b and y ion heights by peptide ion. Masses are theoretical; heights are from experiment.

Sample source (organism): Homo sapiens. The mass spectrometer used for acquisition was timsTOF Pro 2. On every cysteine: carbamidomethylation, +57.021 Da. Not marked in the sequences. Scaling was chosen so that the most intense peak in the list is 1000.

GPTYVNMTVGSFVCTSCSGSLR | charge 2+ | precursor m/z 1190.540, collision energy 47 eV
432.2565 (574) "y4"
518.2609 (721) "b5"
519.2885 (180) "y5"
632.3038 (164) "b6"
679.3192 (361) "y6"
763.3444 (180) "b7"
766.3512 (426) "y7"
864.3920 (344) "b8"
963.4604 (606) "b9"
1020.4819 (590) "b10"
1027.4296 (639) "y9"
1107.5139 (180) "b11"
1126.4979 (180) "y10"
1254.5824 (606) "b12"
1273.5664 (1000) "y11"
1360.5984 (443) "y12"
1417.6199 (705) "y13"
1516.6882 (426) "y14"
1617.7360 (164) "y15"

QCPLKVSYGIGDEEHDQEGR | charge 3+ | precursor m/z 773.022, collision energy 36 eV
232.1404 (818) "y2"
289.0965 (167) "b2"
361.1830 (667) "y3"
371.1674 (394) "y6^2"
489.2416 (197) "y4"
557.7234 (561) "y9^2"
586.2341 (151) "y10^2"
604.2686 (1000) "y5"
671.2869 (470) "y12^2"
726.3967 (667) "b6"
741.3275 (758) "y6"
796.3346 (833) "y14^2"
845.8688 (651) "y15^2"
909.9163 (818) "y16^2"
999.4126 (636) "y8"
1014.9847 (636) "y18^2"
1033.5135 (197) "b9"
1146.5975 (621) "b10"
1171.4611 (818) "y10"
1284.5450 (849) "y11"

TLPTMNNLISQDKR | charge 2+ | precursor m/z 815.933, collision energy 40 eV
215.1390 (768) "b2"
303.2139 (804) "y2"
312.1918 (179) "b3"
413.2395 (1000) "b4"
418.2408 (857) "y3"
633.3315 (393) "y5"
746.4155 (179) "y6"
859.4996 (232) "y7"
973.5425 (232) "y8"
1087.5854 (196) "y9"
1218.6260 (447) "y10"
1416.7263 (179) "y12"

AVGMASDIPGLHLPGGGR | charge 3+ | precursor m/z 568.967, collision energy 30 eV
403.7352 (354) "y8^2"
443.2361 (212) "y5"
480.7723 (1000) "y10^2"
537.3143 (273) "y11^2"
556.3202 (263) "y6"
638.3439 (616) "y13^2"
673.8624 (455) "y14^2"
693.3791 (545) "y7"
767.8934 (465) "y16^2"
960.5374 (475) "y10"

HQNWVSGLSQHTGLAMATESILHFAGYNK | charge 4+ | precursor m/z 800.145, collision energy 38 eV
261.1557 (722) "y2"
266.1248 (405) "b2"
418.7061 (785) "y7^2"
461.7301 (722) "b8^2"
475.2481 (620) "y8^2"
531.7902 (139) "y9^2"
552.2776 (709) "y5"
566.2470 (607) "b4"
637.8049 (557) "b11^2"
639.8275 (1000) "y11^2"
665.3154 (127) "b5"
699.3461 (304) "y6"
725.8699 (633) "y13^2"
773.3815 (304) "b14^2"
809.3689 (342) "b7"
836.4050 (127) "y7"
909.9388 (759) "b17^2"
949.4890 (279) "y8"
1068.5000 (177) "b20^2"
1125.0420 (544) "b21^2"
1137.5436 (443) "b10"
1149.6051 (354) "y10"
1379.6954 (367) "y12"
1409.7026 (266) "y26^2"
1450.7325 (152) "y13"

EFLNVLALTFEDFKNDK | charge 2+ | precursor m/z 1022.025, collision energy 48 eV
277.1183 (1000) "b2"
390.2024 (446) "b3"
504.2453 (692) "b4"
603.3137 (185) "b5"
651.3461 (169) "y5"
716.3978 (200) "b6"
766.3730 (708) "y6"
787.4349 (154) "b7"
1001.5666 (615) "b9"
1042.4840 (369) "y8"
1143.5317 (354) "y9"
1256.6157 (492) "y10"
1327.6528 (200) "y11"
1440.7369 (154) "y12"
1653.8483 (169) "y14"

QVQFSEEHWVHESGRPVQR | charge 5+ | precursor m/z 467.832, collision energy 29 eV
250.1530 (681) "y4^2"
356.7143 (934) "y6^2"
400.2303 (527) "y7^2"
464.7516 (769) "y8^2"
499.2987 (1000) "y4"
533.2811 (791) "y9^2"
582.8152 (472) "y10^2"
675.8549 (736) "y11^2"
712.4213 (286) "y6"
744.3843 (791) "y12^2"
812.3630 (143) "b13^2"

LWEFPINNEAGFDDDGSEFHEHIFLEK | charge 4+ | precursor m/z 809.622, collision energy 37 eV
300.1707 (479) "b2"
389.2395 (592) "y3"
429.2133 (561) "b3"
526.7798 (418) "y8^2"
536.3079 (428) "y4"
576.2817 (1000) "b4"
649.3920 (275) "y5"
673.3344 (592) "b5"
736.8621 (521) "y12^2"
786.4185 (235) "b6"
794.3755 (582) "y13^2"
851.8890 (347) "y14^2"
909.4025 (367) "y15^2"
915.4935 (786) "y7"
982.9367 (102) "y16^2"
1011.4474 (377) "y17^2"
1046.9659 (796) "y18^2"
1111.4873 (398) "y19^2"
1143.5469 (214) "b9"
1199.6207 (245) "y9"
1225.5140 (102) "b21^2"